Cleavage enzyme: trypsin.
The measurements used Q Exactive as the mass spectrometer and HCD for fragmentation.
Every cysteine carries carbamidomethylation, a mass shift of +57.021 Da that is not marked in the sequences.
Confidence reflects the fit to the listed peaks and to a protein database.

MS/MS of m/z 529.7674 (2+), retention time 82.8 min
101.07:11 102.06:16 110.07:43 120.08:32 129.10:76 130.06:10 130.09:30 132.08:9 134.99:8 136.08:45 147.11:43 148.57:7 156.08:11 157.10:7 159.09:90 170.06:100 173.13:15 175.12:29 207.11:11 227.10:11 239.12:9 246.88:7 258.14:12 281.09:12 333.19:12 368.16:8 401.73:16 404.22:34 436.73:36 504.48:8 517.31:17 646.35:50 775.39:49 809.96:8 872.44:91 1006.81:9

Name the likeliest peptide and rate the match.
WPEELASAR - very high, 99%

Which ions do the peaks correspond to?
872.44,y8+
159.09,immonium W
646.35,y6+
775.39,y7+
436.73,y8++
404.22,y4+
175.12,y1+
517.31,y5+
102.06,immonium E
333.19,y3+
227.10,internal PE

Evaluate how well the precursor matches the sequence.
Theoretical m/z 529.7669; mass error +0.9 ppm.

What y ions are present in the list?
y1, y3, y4, y5, y6, y7 and y8.